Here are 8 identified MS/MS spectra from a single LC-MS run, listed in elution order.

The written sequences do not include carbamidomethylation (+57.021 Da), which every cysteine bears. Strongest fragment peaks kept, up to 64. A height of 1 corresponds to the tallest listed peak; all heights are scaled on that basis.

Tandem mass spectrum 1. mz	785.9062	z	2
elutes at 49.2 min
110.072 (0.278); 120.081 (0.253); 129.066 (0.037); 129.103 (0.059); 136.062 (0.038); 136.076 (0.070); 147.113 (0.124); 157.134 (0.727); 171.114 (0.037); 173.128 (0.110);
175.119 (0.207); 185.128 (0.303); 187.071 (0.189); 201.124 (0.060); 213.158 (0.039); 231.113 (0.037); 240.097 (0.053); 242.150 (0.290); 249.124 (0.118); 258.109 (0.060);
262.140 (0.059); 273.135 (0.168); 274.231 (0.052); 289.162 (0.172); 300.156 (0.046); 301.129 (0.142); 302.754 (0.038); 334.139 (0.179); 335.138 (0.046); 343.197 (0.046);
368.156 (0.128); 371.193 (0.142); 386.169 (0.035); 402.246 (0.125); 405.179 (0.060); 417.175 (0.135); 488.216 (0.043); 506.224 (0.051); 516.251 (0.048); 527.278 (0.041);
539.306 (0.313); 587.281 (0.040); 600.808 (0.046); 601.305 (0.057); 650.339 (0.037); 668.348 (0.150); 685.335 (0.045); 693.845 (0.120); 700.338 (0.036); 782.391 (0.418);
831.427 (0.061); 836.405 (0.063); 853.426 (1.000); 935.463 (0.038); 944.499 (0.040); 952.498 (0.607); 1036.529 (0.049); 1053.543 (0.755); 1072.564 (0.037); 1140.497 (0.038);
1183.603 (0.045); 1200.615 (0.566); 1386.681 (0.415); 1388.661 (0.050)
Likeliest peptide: AIGEFTVANEHLNR
Estimated confidence: 0.99
Elemental formula: C68H107N21O22
Identified fragments:
110.072 (0.278) = imm. H; 120.081 (0.253) = imm. F; 129.066 (0.037) = unknown; 129.103 (0.059) = unknown; 136.062 (0.038) = unknown; 136.076 (0.070) = unknown; 147.113 (0.124) = unknown; 157.134 (0.727) = a2; 171.114 (0.037) = internal-IG; 173.128 (0.110) = internal-TV-CO;
175.119 (0.207) = y1; 185.128 (0.303) = b2; 187.071 (0.189) = internal-GE; 201.124 (0.060) = internal-TV; 213.158 (0.039) = unknown; 231.113 (0.037) = internal-FT-H2O; 240.097 (0.053) = unknown; 242.150 (0.290) = b3; 249.124 (0.118) = internal-FT; 258.109 (0.060) = unknown;
262.140 (0.059) = unknown; 273.135 (0.168) = unknown; 274.231 (0.052) = unknown; 289.162 (0.172) = y2; 300.156 (0.046) = internal-IGE; 301.129 (0.142) = unknown; 302.754 (0.038) = unknown; 334.139 (0.179) = internal-GEF; 335.138 (0.046) = unknown; 343.197 (0.046) = a4;
368.156 (0.128) = unknown; 371.193 (0.142) = b4; 386.169 (0.035) = unknown; 402.246 (0.125) = y3; 405.179 (0.060) = unknown; 417.175 (0.135) = unknown; 488.216 (0.043) = unknown; 506.224 (0.051) = unknown; 516.251 (0.048) = unknown; 527.278 (0.041) = y9^2;
539.306 (0.313) = y4; 587.281 (0.040) = unknown; 600.808 (0.046) = y10^2; 601.305 (0.057) = b6-H2O; 650.339 (0.037) = y5-H2O; 668.348 (0.150) = y5; 685.335 (0.045) = y12-NH3^2; 693.845 (0.120) = y12^2; 700.338 (0.036) = unknown; 782.391 (0.418) = y6;
831.427 (0.061) = unknown; 836.405 (0.063) = y7-NH3; 853.426 (1.000) = y7; 935.463 (0.038) = y8-NH3; 944.499 (0.040) = unknown; 952.498 (0.607) = y8; 1036.529 (0.049) = y9-NH3; 1053.543 (0.755) = y9; 1072.564 (0.037) = unknown; 1140.497 (0.038) = unknown;
1183.603 (0.045) = unknown; 1200.615 (0.566) = y10; 1386.681 (0.415) = y12; 1388.661 (0.050) = unknown

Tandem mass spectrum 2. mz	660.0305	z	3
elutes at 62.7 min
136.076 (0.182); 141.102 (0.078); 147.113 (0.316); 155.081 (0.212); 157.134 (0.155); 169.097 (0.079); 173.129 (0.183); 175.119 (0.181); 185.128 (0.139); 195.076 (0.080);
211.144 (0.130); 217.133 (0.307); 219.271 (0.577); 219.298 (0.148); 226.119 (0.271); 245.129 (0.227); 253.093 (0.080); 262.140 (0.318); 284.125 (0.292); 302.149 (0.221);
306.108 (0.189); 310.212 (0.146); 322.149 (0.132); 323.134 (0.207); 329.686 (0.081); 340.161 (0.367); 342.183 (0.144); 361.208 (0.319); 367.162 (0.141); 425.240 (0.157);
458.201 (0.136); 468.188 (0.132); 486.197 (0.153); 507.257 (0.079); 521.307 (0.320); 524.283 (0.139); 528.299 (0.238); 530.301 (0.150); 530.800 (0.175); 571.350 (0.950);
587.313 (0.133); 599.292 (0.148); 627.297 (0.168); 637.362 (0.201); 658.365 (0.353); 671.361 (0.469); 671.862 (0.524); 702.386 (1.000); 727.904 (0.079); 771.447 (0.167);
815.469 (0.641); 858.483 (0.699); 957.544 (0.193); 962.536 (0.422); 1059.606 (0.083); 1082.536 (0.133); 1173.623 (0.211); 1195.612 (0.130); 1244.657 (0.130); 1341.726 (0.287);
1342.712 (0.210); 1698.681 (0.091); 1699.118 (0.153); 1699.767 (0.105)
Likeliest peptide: NPQLALPADTVSLHGGFIK
Estimated confidence: 0.99
Elemental formula: C90H144N24O26
Identified fragments:
136.076 (0.182) = unknown; 141.102 (0.078) = unknown; 147.113 (0.316) = y1; 155.081 (0.212) = unknown; 157.134 (0.155) = unknown; 169.097 (0.079) = unknown; 173.129 (0.183) = unknown; 175.119 (0.181) = unknown; 185.128 (0.139) = unknown; 195.076 (0.080) = b2-NH3;
211.144 (0.130) = unknown; 217.133 (0.307) = unknown; 219.271 (0.577) = unknown; 219.298 (0.148) = unknown; 226.119 (0.271) = unknown; 245.129 (0.227) = unknown; 253.093 (0.080) = unknown; 262.140 (0.318) = unknown; 284.125 (0.292) = internal-PAD; 302.149 (0.221) = unknown;
306.108 (0.189) = unknown; 310.212 (0.146) = unknown; 322.149 (0.132) = b3-H2O; 323.134 (0.207) = b3-NH3; 329.686 (0.081) = y6^2; 340.161 (0.367) = b3; 342.183 (0.144) = unknown; 361.208 (0.319) = unknown; 367.162 (0.141) = unknown; 425.240 (0.157) = unknown;
458.201 (0.136) = unknown; 468.188 (0.132) = unknown; 486.197 (0.153) = unknown; 507.257 (0.079) = b5-NH3; 521.307 (0.320) = y5; 524.283 (0.139) = b5; 528.299 (0.238) = unknown; 530.301 (0.150) = unknown; 530.800 (0.175) = unknown; 571.350 (0.950) = unknown;
587.313 (0.133) = y11^2; 599.292 (0.148) = unknown; 627.297 (0.168) = unknown; 637.362 (0.201) = b6; 658.365 (0.353) = y6; 671.361 (0.469) = y13^2; 671.862 (0.524) = y13^2 isotope; 702.386 (1.000) = unknown; 727.904 (0.079) = y14^2; 771.447 (0.167) = y7;
815.469 (0.641) = unknown; 858.483 (0.699) = y8; 957.544 (0.193) = y9; 962.536 (0.422) = unknown; 1059.606 (0.083) = unknown; 1082.536 (0.133) = unknown; 1173.623 (0.211) = y11; 1195.612 (0.130) = unknown; 1244.657 (0.130) = y12; 1341.726 (0.287) = y13;
1342.712 (0.210) = unknown; 1698.681 (0.091) = unknown; 1699.118 (0.153) = unknown; 1699.767 (0.105) = unknown
Probably co-isolated: SDGPFIMPIVDK/2 at m/z 659.84, with 262.14 = y2 | 361.21 = y3 | 702.39 = y6 | 815.47 = y7 | 962.54 = y8

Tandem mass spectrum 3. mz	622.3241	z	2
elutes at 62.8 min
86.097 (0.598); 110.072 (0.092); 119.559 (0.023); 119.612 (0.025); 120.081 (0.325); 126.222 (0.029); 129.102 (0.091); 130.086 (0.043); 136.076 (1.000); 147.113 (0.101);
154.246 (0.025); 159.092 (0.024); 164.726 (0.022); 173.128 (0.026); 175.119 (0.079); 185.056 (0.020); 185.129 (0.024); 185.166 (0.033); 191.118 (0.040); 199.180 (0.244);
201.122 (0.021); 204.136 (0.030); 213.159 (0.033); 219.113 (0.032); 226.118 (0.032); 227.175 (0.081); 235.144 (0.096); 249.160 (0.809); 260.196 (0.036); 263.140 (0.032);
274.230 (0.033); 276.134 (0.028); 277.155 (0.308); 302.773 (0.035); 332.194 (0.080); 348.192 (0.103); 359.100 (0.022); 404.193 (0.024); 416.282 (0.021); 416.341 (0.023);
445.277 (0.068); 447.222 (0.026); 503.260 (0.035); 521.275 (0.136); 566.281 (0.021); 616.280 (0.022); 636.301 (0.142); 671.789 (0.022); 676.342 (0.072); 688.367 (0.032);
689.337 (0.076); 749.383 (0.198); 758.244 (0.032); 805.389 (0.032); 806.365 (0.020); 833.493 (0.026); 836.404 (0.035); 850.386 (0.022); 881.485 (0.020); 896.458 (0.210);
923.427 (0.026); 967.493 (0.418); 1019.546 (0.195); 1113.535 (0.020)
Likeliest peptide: YLAFIDCTLK
Estimated confidence: 0.99
Elemental formula: C58H90N12O16S
Identified fragments:
86.097 (0.598) = imm. L/I; 110.072 (0.092) = unknown; 119.559 (0.023) = unknown; 119.612 (0.025) = unknown; 120.081 (0.325) = imm. F; 126.222 (0.029) = unknown; 129.102 (0.091) = y1-H2O; 130.086 (0.043) = y1-NH3; 136.076 (1.000) = imm. Y; 147.113 (0.101) = y1;
154.246 (0.025) = unknown; 159.092 (0.024) = unknown; 164.726 (0.022) = unknown; 173.128 (0.026) = unknown; 175.119 (0.079) = unknown; 185.056 (0.020) = unknown; 185.129 (0.024) = internal-LA; 185.166 (0.033) = unknown; 191.118 (0.040) = internal-AF-CO; 199.180 (0.244) = unknown;
201.122 (0.021) = unknown; 204.136 (0.030) = unknown; 213.159 (0.033) = unknown; 219.113 (0.032) = internal-AF; 226.118 (0.032) = unknown; 227.175 (0.081) = unknown; 235.144 (0.096) = unknown; 249.160 (0.809) = a2; 260.196 (0.036) = y2; 263.140 (0.032) = unknown;
274.230 (0.033) = unknown; 276.134 (0.028) = unknown; 277.155 (0.308) = b2; 302.773 (0.035) = unknown; 332.194 (0.080) = internal-LAF; 348.192 (0.103) = b3; 359.100 (0.022) = unknown; 404.193 (0.024) = unknown; 416.282 (0.021) = unknown; 416.341 (0.023) = unknown;
445.277 (0.068) = unknown; 447.222 (0.026) = internal-AFID; 503.260 (0.035) = y4-H2O; 521.275 (0.136) = y4; 566.281 (0.021) = unknown; 616.280 (0.022) = unknown; 636.301 (0.142) = y5; 671.789 (0.022) = unknown; 676.342 (0.072) = unknown; 688.367 (0.032) = unknown;
689.337 (0.076) = unknown; 749.383 (0.198) = y6; 758.244 (0.032) = unknown; 805.389 (0.032) = unknown; 806.365 (0.020) = unknown; 833.493 (0.026) = unknown; 836.404 (0.035) = unknown; 850.386 (0.022) = unknown; 881.485 (0.020) = unknown; 896.458 (0.210) = y7;
923.427 (0.026) = unknown; 967.493 (0.418) = y8; 1019.546 (0.195) = unknown; 1113.535 (0.020) = unknown

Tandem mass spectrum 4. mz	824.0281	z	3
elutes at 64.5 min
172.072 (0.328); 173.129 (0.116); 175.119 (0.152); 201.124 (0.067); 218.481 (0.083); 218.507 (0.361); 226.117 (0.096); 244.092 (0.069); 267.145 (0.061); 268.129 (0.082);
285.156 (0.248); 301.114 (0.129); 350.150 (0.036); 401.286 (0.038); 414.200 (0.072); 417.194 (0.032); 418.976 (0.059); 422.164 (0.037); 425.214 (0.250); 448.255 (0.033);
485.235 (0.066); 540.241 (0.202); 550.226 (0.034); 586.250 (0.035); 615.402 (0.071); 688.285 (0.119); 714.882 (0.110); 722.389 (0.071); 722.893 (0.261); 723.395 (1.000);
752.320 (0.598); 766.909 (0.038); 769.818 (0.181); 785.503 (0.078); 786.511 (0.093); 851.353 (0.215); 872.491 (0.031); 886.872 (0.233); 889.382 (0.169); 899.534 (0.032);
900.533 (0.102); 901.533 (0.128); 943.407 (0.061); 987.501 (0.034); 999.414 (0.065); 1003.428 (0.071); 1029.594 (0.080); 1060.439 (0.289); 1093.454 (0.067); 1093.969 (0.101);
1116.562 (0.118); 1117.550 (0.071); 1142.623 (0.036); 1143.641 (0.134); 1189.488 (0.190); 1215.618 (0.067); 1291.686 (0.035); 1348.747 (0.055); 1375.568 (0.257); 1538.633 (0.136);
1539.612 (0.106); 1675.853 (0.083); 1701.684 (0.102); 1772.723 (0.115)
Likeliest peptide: NGLGDQIAYYWEGNHPDDYSR
Estimated confidence: 0.99
Elemental formula: C109H148N30O37
Identified fragments:
172.072 (0.328) = b2; 173.129 (0.116) = unknown; 175.119 (0.152) = y1; 201.124 (0.067) = unknown; 218.481 (0.083) = unknown; 218.507 (0.361) = unknown; 226.117 (0.096) = unknown; 244.092 (0.069) = internal-DQ; 267.145 (0.061) = b3-H2O; 268.129 (0.082) = b3-NH3;
285.156 (0.248) = b3; 301.114 (0.129) = internal-GDQ; 350.150 (0.036) = internal-YW; 401.286 (0.038) = unknown; 414.200 (0.072) = internal-LGDQ; 417.194 (0.032) = unknown; 418.976 (0.059) = unknown; 422.164 (0.037) = unknown; 425.214 (0.250) = y3; 448.255 (0.033) = unknown;
485.235 (0.066) = unknown; 540.241 (0.202) = y4; 550.226 (0.034) = unknown; 586.250 (0.035) = y10-H2O^2; 615.402 (0.071) = unknown; 688.285 (0.119) = y11^2; 714.882 (0.110) = unknown; 722.389 (0.071) = unknown; 722.893 (0.261) = unknown; 723.395 (1.000) = unknown;
752.320 (0.598) = y6; 766.909 (0.038) = unknown; 769.818 (0.181) = y12^2; 785.503 (0.078) = unknown; 786.511 (0.093) = unknown; 851.353 (0.215) = y13^2; 872.491 (0.031) = unknown; 886.872 (0.233) = y14^2; 889.382 (0.169) = y7; 899.534 (0.032) = unknown;
900.533 (0.102) = unknown; 901.533 (0.128) = unknown; 943.407 (0.061) = y15^2; 987.501 (0.034) = unknown; 999.414 (0.065) = unknown; 1003.428 (0.071) = y8; 1029.594 (0.080) = unknown; 1060.439 (0.289) = y9; 1093.454 (0.067) = y18^2; 1093.969 (0.101) = unknown;
1116.562 (0.118) = unknown; 1117.550 (0.071) = unknown; 1142.623 (0.036) = unknown; 1143.641 (0.134) = unknown; 1189.488 (0.190) = y10; 1215.618 (0.067) = unknown; 1291.686 (0.035) = unknown; 1348.747 (0.055) = unknown; 1375.568 (0.257) = y11; 1538.633 (0.136) = y12;
1539.612 (0.106) = unknown; 1675.853 (0.083) = unknown; 1701.684 (0.102) = y13; 1772.723 (0.115) = y14

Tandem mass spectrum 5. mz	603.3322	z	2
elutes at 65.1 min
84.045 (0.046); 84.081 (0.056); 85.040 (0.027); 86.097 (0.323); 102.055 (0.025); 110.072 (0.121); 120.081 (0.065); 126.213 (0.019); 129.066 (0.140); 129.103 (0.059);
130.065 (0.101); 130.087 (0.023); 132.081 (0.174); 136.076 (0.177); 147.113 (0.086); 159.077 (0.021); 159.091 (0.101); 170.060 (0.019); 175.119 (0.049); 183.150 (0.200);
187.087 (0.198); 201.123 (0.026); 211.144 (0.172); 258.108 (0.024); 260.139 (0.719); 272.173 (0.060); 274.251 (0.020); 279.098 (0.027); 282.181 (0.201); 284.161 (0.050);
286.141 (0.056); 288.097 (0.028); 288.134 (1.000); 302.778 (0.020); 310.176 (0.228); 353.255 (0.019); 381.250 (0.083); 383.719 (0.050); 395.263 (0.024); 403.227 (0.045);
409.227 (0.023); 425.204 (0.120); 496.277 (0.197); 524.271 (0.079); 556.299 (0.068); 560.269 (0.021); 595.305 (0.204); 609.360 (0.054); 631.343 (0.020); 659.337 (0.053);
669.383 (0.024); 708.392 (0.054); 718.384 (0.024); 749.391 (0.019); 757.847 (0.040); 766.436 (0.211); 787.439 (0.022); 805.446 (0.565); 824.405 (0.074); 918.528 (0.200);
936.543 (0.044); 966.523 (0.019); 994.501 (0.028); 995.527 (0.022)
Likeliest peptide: TWLPIAVDYK
Estimated confidence: 0.99
Elemental formula: C59H88N12O15
Identified fragments:
84.045 (0.046) = unknown; 84.081 (0.056) = imm. K-NH3; 85.040 (0.027) = unknown; 86.097 (0.323) = imm. L/I; 102.055 (0.025) = unknown; 110.072 (0.121) = unknown; 120.081 (0.065) = unknown; 126.213 (0.019) = unknown; 129.066 (0.140) = unknown; 129.103 (0.059) = y1-H2O;
130.065 (0.101) = unknown; 130.087 (0.023) = y1-NH3; 132.081 (0.174) = unknown; 136.076 (0.177) = imm. Y; 147.113 (0.086) = y1; 159.077 (0.021) = unknown; 159.091 (0.101) = imm. W; 170.060 (0.019) = unknown; 175.119 (0.049) = unknown; 183.150 (0.200) = internal-LP-CO;
187.087 (0.198) = unknown; 201.123 (0.026) = unknown; 211.144 (0.172) = internal-LP; 258.108 (0.024) = unknown; 260.139 (0.719) = a2; 272.173 (0.060) = unknown; 274.251 (0.020) = unknown; 279.098 (0.027) = internal-DY; 282.181 (0.201) = internal-PIA; 284.161 (0.050) = unknown;
286.141 (0.056) = internal-AVD; 288.097 (0.028) = unknown; 288.134 (1.000) = b2; 302.778 (0.020) = unknown; 310.176 (0.228) = y2; 353.255 (0.019) = unknown; 381.250 (0.083) = internal-PIAV; 383.719 (0.050) = unknown; 395.263 (0.024) = internal-LPIA; 403.227 (0.045) = y7^2;
409.227 (0.023) = unknown; 425.204 (0.120) = y3; 496.277 (0.197) = internal-PIAVD; 524.271 (0.079) = y4; 556.299 (0.068) = unknown; 560.269 (0.021) = unknown; 595.305 (0.204) = y5; 609.360 (0.054) = unknown; 631.343 (0.020) = unknown; 659.337 (0.053) = internal-PIAVDY;
669.383 (0.024) = unknown; 708.392 (0.054) = y6; 718.384 (0.024) = unknown; 749.391 (0.019) = unknown; 757.847 (0.040) = unknown; 766.436 (0.211) = unknown; 787.439 (0.022) = y7-H2O; 805.446 (0.565) = y7; 824.405 (0.074) = unknown; 918.528 (0.200) = y8;
936.543 (0.044) = unknown; 966.523 (0.019) = unknown; 994.501 (0.028) = unknown; 995.527 (0.022) = unknown

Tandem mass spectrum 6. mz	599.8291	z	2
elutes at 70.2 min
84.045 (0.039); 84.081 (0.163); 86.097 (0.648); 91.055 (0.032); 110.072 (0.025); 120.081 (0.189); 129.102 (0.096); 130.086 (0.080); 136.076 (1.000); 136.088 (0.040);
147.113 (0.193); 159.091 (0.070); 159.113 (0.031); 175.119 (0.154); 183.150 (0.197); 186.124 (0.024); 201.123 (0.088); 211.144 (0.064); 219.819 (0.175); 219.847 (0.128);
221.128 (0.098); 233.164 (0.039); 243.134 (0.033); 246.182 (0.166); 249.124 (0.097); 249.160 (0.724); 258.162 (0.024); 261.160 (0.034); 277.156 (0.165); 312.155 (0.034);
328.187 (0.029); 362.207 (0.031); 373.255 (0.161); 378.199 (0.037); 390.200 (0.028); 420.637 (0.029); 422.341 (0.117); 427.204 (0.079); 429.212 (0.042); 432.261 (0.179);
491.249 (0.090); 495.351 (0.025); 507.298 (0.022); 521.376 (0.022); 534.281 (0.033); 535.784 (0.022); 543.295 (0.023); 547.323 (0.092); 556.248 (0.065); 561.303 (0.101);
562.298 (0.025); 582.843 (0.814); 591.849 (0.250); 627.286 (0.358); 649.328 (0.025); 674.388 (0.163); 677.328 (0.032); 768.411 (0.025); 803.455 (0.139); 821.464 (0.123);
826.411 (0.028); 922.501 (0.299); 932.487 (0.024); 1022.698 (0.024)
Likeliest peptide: LYTFIEWVK
Estimated confidence: 0.99
Elemental formula: C61H87N11O14
Identified fragments:
84.045 (0.039) = imm. E-H2O; 84.081 (0.163) = imm. K-NH3; 86.097 (0.648) = imm. L/I; 91.055 (0.032) = unknown; 110.072 (0.025) = unknown; 120.081 (0.189) = imm. F; 129.102 (0.096) = y1-H2O; 130.086 (0.080) = y1-NH3; 136.076 (1.000) = imm. Y; 136.088 (0.040) = unknown;
147.113 (0.193) = y1; 159.091 (0.070) = imm. W; 159.113 (0.031) = unknown; 175.119 (0.154) = unknown; 183.150 (0.197) = unknown; 186.124 (0.024) = unknown; 201.123 (0.088) = unknown; 211.144 (0.064) = unknown; 219.819 (0.175) = unknown; 219.847 (0.128) = unknown;
221.128 (0.098) = internal-TF-CO; 233.164 (0.039) = internal-FI-CO; 243.134 (0.033) = internal-IE; 246.182 (0.166) = y2; 249.124 (0.097) = internal-TF; 249.160 (0.724) = a2; 258.162 (0.024) = unknown; 261.160 (0.034) = internal-FI; 277.156 (0.165) = b2; 312.155 (0.034) = unknown;
328.187 (0.029) = unknown; 362.207 (0.031) = internal-TFI; 373.255 (0.161) = unknown; 378.199 (0.037) = b3; 390.200 (0.028) = internal-FIE; 420.637 (0.029) = unknown; 422.341 (0.117) = unknown; 427.204 (0.079) = unknown; 429.212 (0.042) = internal-IEW; 432.261 (0.179) = y3;
491.249 (0.090) = internal-TFIE; 495.351 (0.025) = unknown; 507.298 (0.022) = unknown; 521.376 (0.022) = unknown; 534.281 (0.033) = y8-H2O^2; 535.784 (0.022) = unknown; 543.295 (0.023) = y4-H2O; 547.323 (0.092) = unknown; 556.248 (0.065) = unknown; 561.303 (0.101) = y4;
562.298 (0.025) = unknown; 582.843 (0.814) = unknown; 591.849 (0.250) = unknown; 627.286 (0.358) = unknown; 649.328 (0.025) = unknown; 674.388 (0.163) = y5; 677.328 (0.032) = unknown; 768.411 (0.025) = unknown; 803.455 (0.139) = y6-H2O; 821.464 (0.123) = y6;
826.411 (0.028) = unknown; 922.501 (0.299) = y7; 932.487 (0.024) = unknown; 1022.698 (0.024) = unknown

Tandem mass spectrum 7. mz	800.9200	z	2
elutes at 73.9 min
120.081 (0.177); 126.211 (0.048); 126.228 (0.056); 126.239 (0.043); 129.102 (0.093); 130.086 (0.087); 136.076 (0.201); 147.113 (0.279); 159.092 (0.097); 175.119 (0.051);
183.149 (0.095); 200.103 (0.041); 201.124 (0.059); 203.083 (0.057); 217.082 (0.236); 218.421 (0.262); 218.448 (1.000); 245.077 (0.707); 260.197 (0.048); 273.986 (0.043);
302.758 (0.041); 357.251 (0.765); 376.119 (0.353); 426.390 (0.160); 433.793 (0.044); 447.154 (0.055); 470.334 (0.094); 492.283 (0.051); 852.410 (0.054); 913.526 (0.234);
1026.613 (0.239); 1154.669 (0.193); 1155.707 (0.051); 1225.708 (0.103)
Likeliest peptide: DEMAQLENSLLPLK
Estimated confidence: 0.99
Elemental formula: C69H117N17O24S
Identified fragments:
120.081 (0.177) = unknown; 126.211 (0.048) = unknown; 126.228 (0.056) = unknown; 126.239 (0.043) = unknown; 129.102 (0.093) = y1-H2O; 130.086 (0.087) = y1-NH3; 136.076 (0.201) = unknown; 147.113 (0.279) = y1; 159.092 (0.097) = unknown; 175.119 (0.051) = unknown;
183.149 (0.095) = unknown; 200.103 (0.041) = internal-AQ; 201.124 (0.059) = internal-SL; 203.083 (0.057) = internal-MA; 217.082 (0.236) = a2; 218.421 (0.262) = unknown; 218.448 (1.000) = unknown; 245.077 (0.707) = b2; 260.197 (0.048) = y2; 273.986 (0.043) = unknown;
302.758 (0.041) = unknown; 357.251 (0.765) = y3; 376.119 (0.353) = b3; 426.390 (0.160) = unknown; 433.793 (0.044) = unknown; 447.154 (0.055) = b4; 470.334 (0.094) = y4; 492.283 (0.051) = unknown; 852.410 (0.054) = unknown; 913.526 (0.234) = y8;
1026.613 (0.239) = y9; 1154.669 (0.193) = y10; 1155.707 (0.051) = unknown; 1225.708 (0.103) = y11

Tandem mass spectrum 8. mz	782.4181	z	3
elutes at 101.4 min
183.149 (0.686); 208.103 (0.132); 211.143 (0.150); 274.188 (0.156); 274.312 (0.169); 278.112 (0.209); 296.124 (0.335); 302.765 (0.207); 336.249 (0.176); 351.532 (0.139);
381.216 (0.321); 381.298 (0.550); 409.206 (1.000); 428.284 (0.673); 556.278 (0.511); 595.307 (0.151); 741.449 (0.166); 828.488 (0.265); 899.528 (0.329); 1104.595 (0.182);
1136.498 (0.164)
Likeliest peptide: (pyro)-QSPIFFISPIEGFASALEPLAK
Estimated confidence: 0.90
Elemental formula: C113H169N23O31
Identified fragments:
183.149 (0.686) = internal-PI-CO; 208.103 (0.132) = unknown; 211.143 (0.150) = internal-PI; 274.188 (0.156) = unknown; 274.312 (0.169) = unknown; 278.112 (0.209) = b3-H2O; 296.124 (0.335) = b3; 302.765 (0.207) = unknown; 336.249 (0.176) = unknown; 351.532 (0.139) = unknown;
381.216 (0.321) = unknown; 381.298 (0.550) = unknown; 409.206 (1.000) = b4; 428.284 (0.673) = y4; 556.278 (0.511) = b5; 595.307 (0.151) = unknown; 741.449 (0.166) = y7; 828.488 (0.265) = y8; 899.528 (0.329) = y9; 1104.595 (0.182) = unknown;
1136.498 (0.164) = unknown

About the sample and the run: The material is from Drosophila melanogaster. The study examines how the CELF family RNA-binding protein Bruno 1 (Bru1) controls myofibril assembly, growth and maturation and a developmental splicing transition in Drosophila indirect flight muscle. Whole-proteome label-free mass spectrometry compared control (w1118) and bru1 mutant (bru1M2) flight muscle at 72 h after puparium formation and in 1-day adults, with 4 biological replicates per genotype, alongside mRNA-Seq. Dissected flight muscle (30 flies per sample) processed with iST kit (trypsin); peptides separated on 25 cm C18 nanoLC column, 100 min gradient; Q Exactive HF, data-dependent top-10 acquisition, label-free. Protein cleavage by trypsin. Instrument used: Q Exactive HF. Fragmentation used: HCD.